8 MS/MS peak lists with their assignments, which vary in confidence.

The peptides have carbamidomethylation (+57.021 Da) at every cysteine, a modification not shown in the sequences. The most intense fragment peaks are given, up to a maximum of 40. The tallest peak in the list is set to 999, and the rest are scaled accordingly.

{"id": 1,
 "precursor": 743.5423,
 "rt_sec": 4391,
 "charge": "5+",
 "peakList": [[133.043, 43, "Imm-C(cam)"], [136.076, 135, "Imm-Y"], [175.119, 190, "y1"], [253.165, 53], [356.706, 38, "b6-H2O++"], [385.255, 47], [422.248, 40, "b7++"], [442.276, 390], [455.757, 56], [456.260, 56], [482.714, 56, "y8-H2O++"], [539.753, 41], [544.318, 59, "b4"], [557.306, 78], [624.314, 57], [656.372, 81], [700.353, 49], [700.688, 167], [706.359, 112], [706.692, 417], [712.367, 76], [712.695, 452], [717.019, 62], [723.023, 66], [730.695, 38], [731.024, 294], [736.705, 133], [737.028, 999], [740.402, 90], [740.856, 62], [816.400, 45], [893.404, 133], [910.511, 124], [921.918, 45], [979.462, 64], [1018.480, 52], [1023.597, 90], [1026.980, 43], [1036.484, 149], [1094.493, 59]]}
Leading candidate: HRHLVSLIGYCEENCEMILVYDYM[+15.9949]AHGTMR, probability 0.30; or HRHLVSLIGYCEENCEM[+15.9949]ILVYDYMAHGTMR, probability 0.20; or HRHLVSLIGYCEENCEMILVYDYMAHGTM[+15.9949]R, probability 0.10
The fragments leave the site open.

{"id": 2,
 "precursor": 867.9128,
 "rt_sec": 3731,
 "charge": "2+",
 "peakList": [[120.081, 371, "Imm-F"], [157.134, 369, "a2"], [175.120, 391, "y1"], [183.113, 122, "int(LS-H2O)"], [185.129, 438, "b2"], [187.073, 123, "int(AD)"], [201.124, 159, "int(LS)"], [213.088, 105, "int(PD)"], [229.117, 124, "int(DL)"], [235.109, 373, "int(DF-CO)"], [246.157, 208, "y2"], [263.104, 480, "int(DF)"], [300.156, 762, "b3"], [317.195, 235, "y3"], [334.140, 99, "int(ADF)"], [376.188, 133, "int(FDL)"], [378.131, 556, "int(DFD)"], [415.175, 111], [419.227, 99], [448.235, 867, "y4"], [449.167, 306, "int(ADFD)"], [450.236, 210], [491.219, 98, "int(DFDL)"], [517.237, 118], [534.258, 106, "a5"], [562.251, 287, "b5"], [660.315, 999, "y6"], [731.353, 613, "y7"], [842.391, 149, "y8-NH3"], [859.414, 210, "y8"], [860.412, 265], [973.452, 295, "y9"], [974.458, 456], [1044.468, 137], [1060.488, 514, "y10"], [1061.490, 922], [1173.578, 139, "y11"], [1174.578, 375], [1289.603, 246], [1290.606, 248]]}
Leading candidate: IADFDLSNQAPDMAAR, probability 0.99

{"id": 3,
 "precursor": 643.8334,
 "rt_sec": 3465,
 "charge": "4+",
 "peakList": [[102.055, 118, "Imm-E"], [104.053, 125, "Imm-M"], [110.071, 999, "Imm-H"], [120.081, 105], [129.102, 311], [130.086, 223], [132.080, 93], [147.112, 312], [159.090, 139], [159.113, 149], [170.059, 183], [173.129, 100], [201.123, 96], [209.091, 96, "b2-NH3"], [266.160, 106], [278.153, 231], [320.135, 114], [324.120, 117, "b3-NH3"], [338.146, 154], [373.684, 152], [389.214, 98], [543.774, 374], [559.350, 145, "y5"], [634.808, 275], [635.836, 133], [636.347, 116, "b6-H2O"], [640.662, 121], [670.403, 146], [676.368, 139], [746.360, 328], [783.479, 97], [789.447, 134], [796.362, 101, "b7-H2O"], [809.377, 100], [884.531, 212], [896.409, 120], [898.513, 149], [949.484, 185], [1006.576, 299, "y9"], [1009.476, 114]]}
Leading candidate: QPDLTVCMEQVHKPHNVSAIIR, probability 0.60

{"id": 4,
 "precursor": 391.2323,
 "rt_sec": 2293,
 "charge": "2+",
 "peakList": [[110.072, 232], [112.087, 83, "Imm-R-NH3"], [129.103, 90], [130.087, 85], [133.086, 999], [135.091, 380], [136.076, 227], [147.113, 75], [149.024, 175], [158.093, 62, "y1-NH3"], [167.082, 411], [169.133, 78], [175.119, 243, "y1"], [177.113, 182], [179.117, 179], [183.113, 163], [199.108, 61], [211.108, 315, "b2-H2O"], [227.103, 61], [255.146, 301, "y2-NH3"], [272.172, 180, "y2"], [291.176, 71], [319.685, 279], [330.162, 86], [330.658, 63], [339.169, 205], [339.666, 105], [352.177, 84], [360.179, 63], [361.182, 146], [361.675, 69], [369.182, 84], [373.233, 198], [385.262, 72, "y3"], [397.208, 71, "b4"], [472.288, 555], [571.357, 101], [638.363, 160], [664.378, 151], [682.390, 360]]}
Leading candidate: DLPALPR, probability 0.30; or TPPTLPR, probability 0.30
The evidence is split between these peptides.

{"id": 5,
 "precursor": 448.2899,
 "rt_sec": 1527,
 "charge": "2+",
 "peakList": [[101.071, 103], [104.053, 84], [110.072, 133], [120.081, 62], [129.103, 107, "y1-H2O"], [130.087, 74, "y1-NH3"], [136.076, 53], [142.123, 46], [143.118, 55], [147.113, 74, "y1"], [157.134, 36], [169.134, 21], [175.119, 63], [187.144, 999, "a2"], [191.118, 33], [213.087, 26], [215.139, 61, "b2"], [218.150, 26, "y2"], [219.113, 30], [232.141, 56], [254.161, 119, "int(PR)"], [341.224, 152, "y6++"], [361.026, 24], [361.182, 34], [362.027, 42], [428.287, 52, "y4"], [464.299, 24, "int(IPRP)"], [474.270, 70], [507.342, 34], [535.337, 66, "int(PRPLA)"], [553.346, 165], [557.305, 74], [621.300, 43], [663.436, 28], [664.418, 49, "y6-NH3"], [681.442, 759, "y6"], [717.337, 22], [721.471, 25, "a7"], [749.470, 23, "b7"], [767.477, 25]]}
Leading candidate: TIPRPLAK, probability 0.70; or TLPRPLAK, probability 0.30
The sequence fits with Ile and with Leu.

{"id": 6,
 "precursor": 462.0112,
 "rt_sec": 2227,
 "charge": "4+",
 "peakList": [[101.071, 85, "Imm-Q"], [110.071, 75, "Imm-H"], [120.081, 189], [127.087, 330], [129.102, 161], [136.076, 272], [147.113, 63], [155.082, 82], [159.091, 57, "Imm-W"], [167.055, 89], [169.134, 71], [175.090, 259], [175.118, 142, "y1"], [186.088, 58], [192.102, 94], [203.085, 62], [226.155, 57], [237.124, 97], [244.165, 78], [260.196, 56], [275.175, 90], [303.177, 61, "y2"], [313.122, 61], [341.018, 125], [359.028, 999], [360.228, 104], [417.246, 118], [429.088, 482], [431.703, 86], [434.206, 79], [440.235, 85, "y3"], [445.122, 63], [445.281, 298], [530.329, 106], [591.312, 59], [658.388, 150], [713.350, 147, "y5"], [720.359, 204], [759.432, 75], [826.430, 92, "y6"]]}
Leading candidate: KGVKGAQPGPVLSWHQR, probability 0.90

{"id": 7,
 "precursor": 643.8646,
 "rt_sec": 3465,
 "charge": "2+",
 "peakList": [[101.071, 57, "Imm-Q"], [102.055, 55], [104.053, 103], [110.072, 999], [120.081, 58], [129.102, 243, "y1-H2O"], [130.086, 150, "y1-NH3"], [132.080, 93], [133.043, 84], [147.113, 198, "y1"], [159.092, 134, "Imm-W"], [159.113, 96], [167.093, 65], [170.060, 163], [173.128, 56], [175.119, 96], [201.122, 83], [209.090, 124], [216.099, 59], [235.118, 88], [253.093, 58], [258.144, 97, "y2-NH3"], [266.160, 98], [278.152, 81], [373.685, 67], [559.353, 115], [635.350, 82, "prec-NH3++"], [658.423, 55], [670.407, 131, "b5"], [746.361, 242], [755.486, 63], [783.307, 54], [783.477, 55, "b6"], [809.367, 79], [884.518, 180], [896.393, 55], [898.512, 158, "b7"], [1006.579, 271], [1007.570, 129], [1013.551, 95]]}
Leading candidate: RITWLLDNQK, probability 0.90

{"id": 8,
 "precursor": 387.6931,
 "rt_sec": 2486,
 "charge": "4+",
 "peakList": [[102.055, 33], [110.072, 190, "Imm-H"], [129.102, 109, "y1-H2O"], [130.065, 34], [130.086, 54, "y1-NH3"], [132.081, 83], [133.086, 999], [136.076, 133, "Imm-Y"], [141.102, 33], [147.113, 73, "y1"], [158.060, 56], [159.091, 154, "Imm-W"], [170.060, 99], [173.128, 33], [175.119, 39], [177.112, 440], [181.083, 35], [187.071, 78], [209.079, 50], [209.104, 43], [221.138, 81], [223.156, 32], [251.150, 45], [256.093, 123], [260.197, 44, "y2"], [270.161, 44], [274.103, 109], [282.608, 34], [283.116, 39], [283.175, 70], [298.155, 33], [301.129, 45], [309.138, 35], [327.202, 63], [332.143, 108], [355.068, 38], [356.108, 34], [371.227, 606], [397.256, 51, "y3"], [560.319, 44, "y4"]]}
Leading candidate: LWKDDDNTYHLK, probability 0.90

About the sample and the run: Digested with trypsin. Data were collected with HCD fragmentation on Q Exactive HF.